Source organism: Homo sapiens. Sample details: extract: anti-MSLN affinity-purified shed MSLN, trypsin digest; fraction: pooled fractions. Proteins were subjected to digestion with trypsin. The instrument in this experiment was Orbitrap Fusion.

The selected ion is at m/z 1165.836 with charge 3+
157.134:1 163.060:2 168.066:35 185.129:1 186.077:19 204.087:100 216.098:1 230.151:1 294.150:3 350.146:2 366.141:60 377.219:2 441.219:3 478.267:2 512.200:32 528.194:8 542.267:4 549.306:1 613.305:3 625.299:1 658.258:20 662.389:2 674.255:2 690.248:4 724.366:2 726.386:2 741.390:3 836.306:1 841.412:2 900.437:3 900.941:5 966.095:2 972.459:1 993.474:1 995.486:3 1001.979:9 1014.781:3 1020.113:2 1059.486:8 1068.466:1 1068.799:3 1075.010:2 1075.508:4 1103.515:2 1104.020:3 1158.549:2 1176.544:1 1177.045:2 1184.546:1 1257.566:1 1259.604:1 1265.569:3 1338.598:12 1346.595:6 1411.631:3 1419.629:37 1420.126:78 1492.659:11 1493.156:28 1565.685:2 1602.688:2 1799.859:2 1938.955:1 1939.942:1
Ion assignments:
- 157.134: a2+
- 168.066: oxonium HexNAc-2H2O
- 185.129: b2+
- 186.077: oxonium HexNAc-H2O
- 204.087: oxonium HexNAc
- 216.098: int. SQ
- 230.151: y2-CH4SO+
- 294.150: y2+
- 366.141: oxonium HexHexNAc
- 377.219: y3-CH4SO+
- 441.219: y3+
- 478.267: y4-CH4SO+
- 512.200: oxonium HexHexNAcFuc
- 528.194: oxonium Hex2HexNAc
- 542.267: y4+
- 549.306: y5-CH4SO+
- 613.305: y5+
- 625.299: b6-NH3+
- 662.389: y6-CH4SO+
- 724.366: b7-NH3+
- 726.386: y6+
- 741.390: b7+
- 841.412: y7+
- 900.437: Y0++
- 900.941: Y0++ isotope
- 972.459: y8+
- 995.486: y9-CH4SO+
- 1001.979: Y1++
- 1059.486: y9+
- 1075.010: Y1+Fuc++
- 1075.508: Y1+Fuc++ isotope
- 1103.515: Y2++
- 1104.020: Y2++ isotope
- 1158.549: y10+
- 1176.544: Y2+Fuc++
- 1177.045: Y2+Fuc++ isotope
- 1184.546: Y3++
- 1265.569: Y4++
- 1346.595: Y5++
- 1799.859: Y0+
Shortlist:
1. ALSQQNVSMDLATFM(+15.99)K with an N-glycan of about 1696 Da, composition not settled (prob. 90%)
Observed mass: 3494.486 Da